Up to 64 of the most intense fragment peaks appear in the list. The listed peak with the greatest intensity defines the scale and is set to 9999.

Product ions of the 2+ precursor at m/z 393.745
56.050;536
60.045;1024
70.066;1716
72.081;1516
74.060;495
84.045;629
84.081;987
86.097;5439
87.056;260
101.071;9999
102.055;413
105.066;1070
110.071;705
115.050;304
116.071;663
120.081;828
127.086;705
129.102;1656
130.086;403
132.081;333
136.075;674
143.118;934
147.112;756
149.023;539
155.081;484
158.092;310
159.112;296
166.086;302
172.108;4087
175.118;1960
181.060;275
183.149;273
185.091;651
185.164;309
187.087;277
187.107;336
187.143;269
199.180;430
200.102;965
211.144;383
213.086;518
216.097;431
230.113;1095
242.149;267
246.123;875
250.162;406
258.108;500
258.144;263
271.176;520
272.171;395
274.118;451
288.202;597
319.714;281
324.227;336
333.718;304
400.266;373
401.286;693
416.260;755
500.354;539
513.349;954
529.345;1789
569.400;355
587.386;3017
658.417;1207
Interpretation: [Carbamidomethyl]-AASIVLR [likely]; alternatively GASALVLR [unlikely]
Observed mass: 785.475 Da
Assigned peaks (top candidate):
101.071 → a1
86.097 → imm L/I
172.108 → a2
587.386 → y5
175.118 → y1
72.081 → imm V
658.417 → y6
60.045 → imm S
200.102 → b2
288.202 → y2
500.354 → y4
271.176 → y2-NH3
158.092 → y1-NH3

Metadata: Conditions of this sample: material: liver. Protease: trypsin. Fragmentation technique: HCD.